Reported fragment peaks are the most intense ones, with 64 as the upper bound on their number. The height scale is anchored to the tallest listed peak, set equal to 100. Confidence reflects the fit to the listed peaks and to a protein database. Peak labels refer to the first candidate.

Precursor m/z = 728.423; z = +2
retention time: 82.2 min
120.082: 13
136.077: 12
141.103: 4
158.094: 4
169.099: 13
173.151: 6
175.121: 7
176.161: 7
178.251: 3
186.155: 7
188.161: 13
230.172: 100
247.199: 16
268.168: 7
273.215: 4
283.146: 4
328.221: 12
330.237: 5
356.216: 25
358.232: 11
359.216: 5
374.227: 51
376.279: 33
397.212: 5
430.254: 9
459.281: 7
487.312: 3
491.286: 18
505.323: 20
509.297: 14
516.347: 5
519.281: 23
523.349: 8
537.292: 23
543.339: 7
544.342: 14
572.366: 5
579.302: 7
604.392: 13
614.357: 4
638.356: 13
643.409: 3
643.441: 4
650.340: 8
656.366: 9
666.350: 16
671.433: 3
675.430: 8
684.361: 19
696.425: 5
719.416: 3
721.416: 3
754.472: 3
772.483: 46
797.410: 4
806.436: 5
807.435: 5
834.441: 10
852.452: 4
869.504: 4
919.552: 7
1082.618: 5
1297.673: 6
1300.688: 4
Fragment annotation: -
Interpretation: no confident match
Observed mass: 1454.831 Da

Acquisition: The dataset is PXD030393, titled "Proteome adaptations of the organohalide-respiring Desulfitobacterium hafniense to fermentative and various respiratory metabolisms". Taxonomy: Desulfitobacterium hafniense DCB-2. Sample conditions: strain: DCB-2; material: cells; extract: OFF-Gel peptide fraction; fraction: 07. The digestion used trypsin. The instrument in this experiment was Orbitrap Fusion Lumos; ions were fragmented by HCD.